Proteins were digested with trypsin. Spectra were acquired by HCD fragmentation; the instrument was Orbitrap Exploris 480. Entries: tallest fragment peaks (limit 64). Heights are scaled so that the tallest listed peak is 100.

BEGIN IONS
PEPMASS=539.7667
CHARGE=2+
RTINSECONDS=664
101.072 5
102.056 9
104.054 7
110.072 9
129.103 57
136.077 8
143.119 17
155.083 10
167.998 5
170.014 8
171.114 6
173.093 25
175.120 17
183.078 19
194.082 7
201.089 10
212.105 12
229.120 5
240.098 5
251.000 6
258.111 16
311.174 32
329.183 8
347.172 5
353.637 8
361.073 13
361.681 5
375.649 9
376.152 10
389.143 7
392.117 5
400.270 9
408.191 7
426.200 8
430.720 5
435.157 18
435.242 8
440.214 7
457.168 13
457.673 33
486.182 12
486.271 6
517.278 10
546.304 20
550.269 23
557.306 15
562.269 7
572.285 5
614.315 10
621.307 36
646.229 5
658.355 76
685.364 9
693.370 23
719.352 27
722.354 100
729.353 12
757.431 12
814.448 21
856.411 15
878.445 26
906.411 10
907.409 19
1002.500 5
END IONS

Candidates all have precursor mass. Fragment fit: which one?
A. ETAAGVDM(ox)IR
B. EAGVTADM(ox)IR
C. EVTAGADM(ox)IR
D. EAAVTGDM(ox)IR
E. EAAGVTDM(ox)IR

B, i.e. EAGVTADM(ox)IR. Count the b and y ions that match: 3 for A, 9 for B, 5 for C, 5 for D and 5 for E.

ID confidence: very high
Peak annotations: [(102.056, "a(1)"), (104.054, "Imm-M"), (173.093, "a(2)"), (175.120, "y(1)"), (183.078, "b(2)-18"), (201.089, "b(2)"), (240.098, "b(3)-18"), (258.111, "b(3)"), (329.183, "int. AGVT"), (361.681, "y(6)^2"), (430.720, "y(8)-18^2"), (435.157, "int. TADM(ox)"), (435.242, "y(3)"), (440.214, "b(5)-18"), (486.271, "y(4)-64"), (550.269, "y(4)"), (557.306, "y(5)-64"), (621.307, "y(5)"), (658.355, "y(6)-64"), (722.354, "y(6)"), (757.431, "y(7)-64"), (814.448, "y(8)-64"), (878.445, "y(8)")]